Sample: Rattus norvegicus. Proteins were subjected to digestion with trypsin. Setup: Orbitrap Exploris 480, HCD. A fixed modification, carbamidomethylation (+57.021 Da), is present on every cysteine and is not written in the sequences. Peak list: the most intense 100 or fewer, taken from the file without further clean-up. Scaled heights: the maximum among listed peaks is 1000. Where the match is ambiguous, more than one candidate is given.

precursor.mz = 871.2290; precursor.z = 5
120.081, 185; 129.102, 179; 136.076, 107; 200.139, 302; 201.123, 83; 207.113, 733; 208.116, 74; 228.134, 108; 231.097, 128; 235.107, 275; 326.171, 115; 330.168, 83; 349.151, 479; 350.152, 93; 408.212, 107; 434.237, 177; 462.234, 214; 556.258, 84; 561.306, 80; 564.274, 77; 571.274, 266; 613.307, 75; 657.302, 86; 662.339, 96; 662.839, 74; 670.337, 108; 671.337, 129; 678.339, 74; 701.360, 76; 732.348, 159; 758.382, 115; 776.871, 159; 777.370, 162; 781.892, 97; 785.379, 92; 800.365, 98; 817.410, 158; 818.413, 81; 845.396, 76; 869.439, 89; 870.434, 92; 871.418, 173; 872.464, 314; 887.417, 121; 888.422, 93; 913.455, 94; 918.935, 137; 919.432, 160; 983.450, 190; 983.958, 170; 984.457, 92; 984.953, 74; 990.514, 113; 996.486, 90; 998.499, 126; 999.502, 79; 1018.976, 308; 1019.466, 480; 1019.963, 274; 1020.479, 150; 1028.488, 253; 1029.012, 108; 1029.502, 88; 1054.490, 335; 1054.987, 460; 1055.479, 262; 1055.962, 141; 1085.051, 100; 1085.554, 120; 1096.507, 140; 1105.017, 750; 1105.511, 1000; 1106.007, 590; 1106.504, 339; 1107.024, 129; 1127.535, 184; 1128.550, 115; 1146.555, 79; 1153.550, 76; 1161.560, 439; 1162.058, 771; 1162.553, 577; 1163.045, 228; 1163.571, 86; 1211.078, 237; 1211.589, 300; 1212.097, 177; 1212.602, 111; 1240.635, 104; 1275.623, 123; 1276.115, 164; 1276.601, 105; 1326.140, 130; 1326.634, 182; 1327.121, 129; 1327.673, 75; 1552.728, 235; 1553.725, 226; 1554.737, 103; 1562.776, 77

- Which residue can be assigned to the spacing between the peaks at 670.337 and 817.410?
  The distance between the peaks is 147.073, which fits the residue mass of phenylalanine (F), 147.068.

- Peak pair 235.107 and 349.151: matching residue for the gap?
  For a gap of 114.044, the match is asparagine (N), with residue mass 114.043.

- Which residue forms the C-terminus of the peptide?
  K = lysine.

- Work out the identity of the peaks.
  - y4, 408.212
- y5, 571.274
- y6, 670.337
- y7, 817.410
- y13, 1552.728
- y13(2+), 776.871
- y14(2+), 845.396
- y15(2+), 918.935
- y16(2+), 983.450
- y17(2+), 1018.976
- y18(2+), 1054.490
- y19(2+), 1105.017
- y20(2+), 1161.560
- y21(2+), 1211.078
- y22(2+), 1275.623
- y23(2+), 1326.140
- b2, 235.107
- b3, 349.151
- b4, 462.234
- b5, 561.306
- y1-H2O, 129.102
- y19-NH3(2+), 1096.507
- a2, 207.113
- int NI-CO, 200.139
- int NI, 228.134
- int TE, 231.097
- int TEV, 330.168
- imm(F), 120.081
- imm(Y), 136.076
- a2 M+1, 208.116
- b3 M+1, 350.152
- y13(2+) M+1, 777.370
- y7 M+1, 818.413
- y15(2+) M+1, 919.432
- y16(2+) M+1, 983.958
- y16(2+) M+2, 984.457
- y16(2+) M+3, 984.953
- y18(2+) M+1, 1054.987
- y19(2+) M+1, 1105.511
- y19(2+) M+2, 1106.007
- y19(2+) M+3, 1106.504
- y20(2+) M+1, 1162.058
- y20(2+) M+2, 1162.553
- y20(2+) M+3, 1163.045
- y21(2+) M+1, 1211.589
- y21(2+) M+2, 1212.097
- y21(2+) M+3, 1212.602
- y22(2+) M+1, 1276.115
- y23(2+) M+1, 1326.634
- y13 M+1, 1553.725
- y13 M+2, 1554.737

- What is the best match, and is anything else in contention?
    SFNIVDIKPANMEELTEVITAAEFHPHQCNVFVYSSSK (confidence 0.99)

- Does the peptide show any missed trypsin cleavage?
  No missed sites.

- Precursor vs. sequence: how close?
  The deviation from the calculated m/z of 871.2259 is +3.6 ppm.

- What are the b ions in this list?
  b2, b3, b4 and b5.